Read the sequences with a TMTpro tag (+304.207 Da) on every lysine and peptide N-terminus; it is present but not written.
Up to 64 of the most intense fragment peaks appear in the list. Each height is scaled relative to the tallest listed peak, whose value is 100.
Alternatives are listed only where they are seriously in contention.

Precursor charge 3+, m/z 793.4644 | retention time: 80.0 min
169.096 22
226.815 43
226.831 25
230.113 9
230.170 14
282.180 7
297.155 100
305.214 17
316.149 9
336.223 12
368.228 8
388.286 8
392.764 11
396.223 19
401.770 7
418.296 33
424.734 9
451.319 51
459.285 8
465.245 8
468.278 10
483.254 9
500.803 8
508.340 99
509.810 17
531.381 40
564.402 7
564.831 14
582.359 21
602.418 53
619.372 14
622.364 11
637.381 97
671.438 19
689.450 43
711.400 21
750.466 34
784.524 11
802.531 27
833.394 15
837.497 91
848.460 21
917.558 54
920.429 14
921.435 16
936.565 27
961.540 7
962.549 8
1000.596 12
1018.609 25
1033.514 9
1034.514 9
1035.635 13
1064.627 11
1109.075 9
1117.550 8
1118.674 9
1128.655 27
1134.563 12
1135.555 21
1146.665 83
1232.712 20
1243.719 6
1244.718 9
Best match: LIASLDTQPAQVSIEGK
Confidence: near certain, 99%
Error: -0.0 ppm; Intensity explained: 71%; Cleavages seen: 16 of 16; Protein match: Fimbrial assembly protein (pilQ, Q6MPI6); Residues: 461-477; Species: Bdellovibrio bacteriovorus; Residues whose order the peaks leave open: none
Fragment ions: [(297.155, "internal QPA"), (508.340, "y2"), (637.381, "y3"), (837.497, "y5"), (1146.665, "b8"), (917.558, "b6"), (602.418, "b3"), (451.319, "y1"), (689.450, "b4"), (531.381, "b2"), (750.466, "y4"), (418.296, "b1"), (1128.655, "b8-H2O"), (802.531, "b5"), (936.565, "y6"), (1018.609, "b7"), (169.096, "internal PA"), (1232.712, "y9"), (396.223, "internal PAQV"), (671.438, "b4-H2O"), (305.214, "intact tag"), (619.372, "y3-H2O"), (1000.596, "b7-H2O"), (784.524, "b5-H2O"), (1064.627, "y7"), (1244.718, "b9 isotope"), (483.254, "internal PAQVS"), (316.149, "internal SLD"), (1118.674, "a8"), (230.113, "internal TQ"), (1243.719, "b9")]
Probable co-eluting peptide: YYSDSLTPAILHEMK (3+, m/z 792.76): y2 582.359, y3 711.400, b4 833.394, y4 848.460, b5 920.429, y5 961.540, b6 1033.514, b7 1134.563

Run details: Species sampled: Bdellovibrio bacteriovorus HD100. The sample: strain: HD100 and K-12 MG1655; material: cell pellet; genotype: wild type; medium: Ca/HEPES buffer. The proteins were cleaved with trypsin. Instrument | Orbitrap Fusion Lumos.